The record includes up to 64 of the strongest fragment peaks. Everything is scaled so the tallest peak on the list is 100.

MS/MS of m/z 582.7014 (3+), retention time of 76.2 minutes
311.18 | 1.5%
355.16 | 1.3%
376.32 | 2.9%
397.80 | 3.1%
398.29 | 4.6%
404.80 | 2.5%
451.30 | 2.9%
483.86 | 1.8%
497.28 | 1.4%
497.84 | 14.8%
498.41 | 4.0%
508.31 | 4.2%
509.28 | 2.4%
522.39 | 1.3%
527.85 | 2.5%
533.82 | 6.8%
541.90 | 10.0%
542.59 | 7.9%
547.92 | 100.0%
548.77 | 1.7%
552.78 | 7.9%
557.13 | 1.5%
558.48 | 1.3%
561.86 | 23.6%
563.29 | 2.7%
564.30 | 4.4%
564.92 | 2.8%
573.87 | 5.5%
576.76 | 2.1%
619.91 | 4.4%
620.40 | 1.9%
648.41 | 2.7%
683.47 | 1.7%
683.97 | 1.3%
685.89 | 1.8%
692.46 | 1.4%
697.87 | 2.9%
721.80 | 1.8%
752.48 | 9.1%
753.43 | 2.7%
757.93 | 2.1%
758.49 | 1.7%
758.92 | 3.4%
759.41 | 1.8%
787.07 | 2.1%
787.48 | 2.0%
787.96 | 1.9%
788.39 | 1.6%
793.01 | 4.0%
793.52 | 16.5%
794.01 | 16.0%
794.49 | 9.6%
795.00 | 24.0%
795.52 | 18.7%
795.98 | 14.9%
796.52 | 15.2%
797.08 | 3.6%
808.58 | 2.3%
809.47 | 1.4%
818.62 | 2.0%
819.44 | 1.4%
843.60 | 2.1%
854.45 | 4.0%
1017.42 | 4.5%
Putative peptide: [+304.2071]-AK[+304.2071]WPFGK[+304.2071]
Confidence: high
Alternative assignments: none found
PTMs: a TMTpro tag on the N-terminus, a TMTpro tag on K2 and a TMTpro tag on K7
Theoretical neutral mass: 1745.0810 Da
Precursor error: +0.8 ppm
Bonds covered: 5 of 6
Protein match: DUF3817 domain-containing protein (KY5_5537, A0A291QGI5)
Position in protein: 65-71
Species: Streptomyces formicae
Observed mass: 1745.082 Da
Marked peaks: 451.30 y1 +K[+304.2071], 508.31 y2 +G, 752.48 y4 +PF, 376.32 b1 +[+304.2071]-A, 808.58 b2 +K[+304.2071], 404.80 b2++, 497.84 b3++ +W, 619.91 b5++ +PF, 648.41 b6++ +G, 753.43 y4 iso1, 809.47 b2 iso1

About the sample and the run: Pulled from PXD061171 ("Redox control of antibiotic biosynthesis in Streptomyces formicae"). This one is from Streptomyces formicae. Protein digestion was performed with trypsin. Note that the data were acquired on Orbitrap Eclipse with CID fragmentation. Expect fragment mass errors of up to 0.5 m/z.